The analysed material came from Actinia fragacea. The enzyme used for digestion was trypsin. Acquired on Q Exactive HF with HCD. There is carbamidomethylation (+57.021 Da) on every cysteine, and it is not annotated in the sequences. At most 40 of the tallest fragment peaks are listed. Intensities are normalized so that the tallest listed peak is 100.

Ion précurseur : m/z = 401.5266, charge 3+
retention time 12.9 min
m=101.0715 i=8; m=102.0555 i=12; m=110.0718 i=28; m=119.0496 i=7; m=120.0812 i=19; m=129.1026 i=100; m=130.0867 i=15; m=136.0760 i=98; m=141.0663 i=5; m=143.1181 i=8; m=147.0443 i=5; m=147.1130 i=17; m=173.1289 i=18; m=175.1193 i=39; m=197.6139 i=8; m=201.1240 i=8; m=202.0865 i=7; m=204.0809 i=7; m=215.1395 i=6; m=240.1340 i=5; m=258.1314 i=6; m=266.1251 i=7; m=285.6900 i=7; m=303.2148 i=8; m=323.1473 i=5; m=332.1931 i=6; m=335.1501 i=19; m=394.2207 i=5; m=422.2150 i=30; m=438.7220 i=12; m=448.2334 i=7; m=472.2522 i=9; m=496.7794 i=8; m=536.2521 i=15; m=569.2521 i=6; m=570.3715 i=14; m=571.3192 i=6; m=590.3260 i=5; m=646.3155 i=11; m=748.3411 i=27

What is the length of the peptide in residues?
The peptide is 9 residues long.

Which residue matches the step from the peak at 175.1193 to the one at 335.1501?
The match is cysteine (C) with carbamidomethylation: gap 160.0308, residue mass 160.0306.

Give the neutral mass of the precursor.
First m/z − 1.00728, then × 3: 1201.558 Da.

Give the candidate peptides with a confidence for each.
YYKGENICR
Confidence in the match: secure

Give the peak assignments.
{"Imm-E": 102.0555, "Imm-Y": 136.0760, "y1": 175.1193, "y2": 335.1501, "y7++": 438.7220, "y3": 448.2334, "y6": 748.3411}